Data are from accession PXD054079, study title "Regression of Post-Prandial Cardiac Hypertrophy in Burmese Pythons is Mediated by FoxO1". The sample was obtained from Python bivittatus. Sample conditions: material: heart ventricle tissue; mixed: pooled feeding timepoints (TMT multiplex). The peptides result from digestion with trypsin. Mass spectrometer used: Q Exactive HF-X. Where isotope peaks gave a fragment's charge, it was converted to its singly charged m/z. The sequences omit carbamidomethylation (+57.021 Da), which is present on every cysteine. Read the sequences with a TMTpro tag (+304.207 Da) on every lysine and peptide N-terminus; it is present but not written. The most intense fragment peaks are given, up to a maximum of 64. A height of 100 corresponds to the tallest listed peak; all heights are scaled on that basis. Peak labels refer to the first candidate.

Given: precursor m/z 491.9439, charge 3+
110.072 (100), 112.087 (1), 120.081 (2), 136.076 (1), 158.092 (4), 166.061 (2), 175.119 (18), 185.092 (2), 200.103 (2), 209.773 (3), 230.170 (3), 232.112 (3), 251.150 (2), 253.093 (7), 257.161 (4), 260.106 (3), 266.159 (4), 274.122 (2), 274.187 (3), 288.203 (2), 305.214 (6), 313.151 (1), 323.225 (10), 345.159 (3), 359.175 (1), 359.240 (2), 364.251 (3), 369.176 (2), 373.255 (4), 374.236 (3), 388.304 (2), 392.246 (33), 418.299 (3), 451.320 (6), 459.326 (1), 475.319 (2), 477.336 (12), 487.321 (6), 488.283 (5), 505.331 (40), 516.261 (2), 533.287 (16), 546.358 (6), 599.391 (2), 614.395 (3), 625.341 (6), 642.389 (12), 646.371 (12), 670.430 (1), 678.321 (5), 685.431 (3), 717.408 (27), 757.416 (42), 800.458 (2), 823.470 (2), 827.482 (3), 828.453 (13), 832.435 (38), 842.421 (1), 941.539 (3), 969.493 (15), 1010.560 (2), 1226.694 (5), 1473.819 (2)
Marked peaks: y1 at 175.119; y2 at 274.187; y3 at 373.255; y4 at 533.287; y5 at 646.371; y6 at 717.408; y7 at 832.435; y8 at 969.493; b1 at 392.246; b2 at 505.331; b3 at 642.389; b4 at 757.416; b5 at 828.453; b6 at 941.539; y1-NH3 at 158.092; y2-NH3 at 257.161; y4-NH3 at 516.261; b2-H2O at 487.321; a1 at 364.251; a2 at 477.336; a3 at 614.395; a5 at 800.458; p at 1473.819; int(CV-CO) at 232.112; int(IH) at 251.150; int(HD) at 253.093; int(CV) at 260.106; int(LC) at 274.122; int(ALC) at 345.159; int(CVV) at 359.175; Imm-H at 110.072; Imm-R-NH3 at 112.087; cleaved tag at 305.214
Possible sequences: {"SIHDALCVVR": "99%"}
Modified residues: only the fixed ones | Precursor mass error: +0.3 ppm | Explained intensity: 82% | Bonds covered: 9 of 9 | Source protein: T-complex protein 1 subunit delta (CCT4, A0A9F2R656) | Protein positions: 408-417 | Order not fixed by the main ion series: none